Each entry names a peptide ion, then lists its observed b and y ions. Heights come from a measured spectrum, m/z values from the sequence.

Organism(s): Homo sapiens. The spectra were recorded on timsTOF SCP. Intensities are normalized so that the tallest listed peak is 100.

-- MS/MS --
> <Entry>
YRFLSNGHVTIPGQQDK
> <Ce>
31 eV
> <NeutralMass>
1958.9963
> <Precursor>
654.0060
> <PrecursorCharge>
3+
mz, I(rel), Ion
390.1983, 24, y3+
391.2032, 50, b6++
393.2112, 8, y7++
488.2434, 60, b8++
518.2569, 26, y4+
537.7776, 100, b9++
561.7988, 27, y10++
575.2784, 20, y5+
580.3242, 22, b4+
588.3015, 32, b10++
590.3094, 46, y11++
644.8435, 26, b11++
667.3562, 35, b5+
672.3311, 53, y6+
781.3992, 30, b6+
785.4152, 9, y7+
785.9099, 7, b14++
820.9232, 37, y15++
838.4206, 23, b7+
886.4629, 40, y8+
975.4796, 31, b8+
985.5313, 12, y9+
1175.5956, 22, b10+

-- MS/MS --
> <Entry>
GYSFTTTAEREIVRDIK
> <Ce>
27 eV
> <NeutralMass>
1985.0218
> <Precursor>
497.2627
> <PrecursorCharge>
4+
mz, I(rel), Ion
514.8142, 55, y8++
614.8541, 77, y10++
665.3779, 69, y11++
715.9017, 100, y12++
766.4255, 79, y13++
872.5200, 63, y7+

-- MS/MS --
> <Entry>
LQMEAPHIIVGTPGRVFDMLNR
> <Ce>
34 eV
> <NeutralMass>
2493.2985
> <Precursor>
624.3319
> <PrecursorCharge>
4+
mz, I(rel), Ion
402.2459, 77, y3+
533.2864, 87, y4+
602.8164, 97, y10++
648.3134, 57, y5+
653.3403, 92, y11++
670.3229, 100, b6+
681.8510, 92, y12++
731.3852, 62, y13++
787.9272, 82, y14++
807.3818, 66, b7+
844.4692, 62, y15++
912.9987, 68, y16++
961.5251, 47, y17++
981.5169, 48, b18++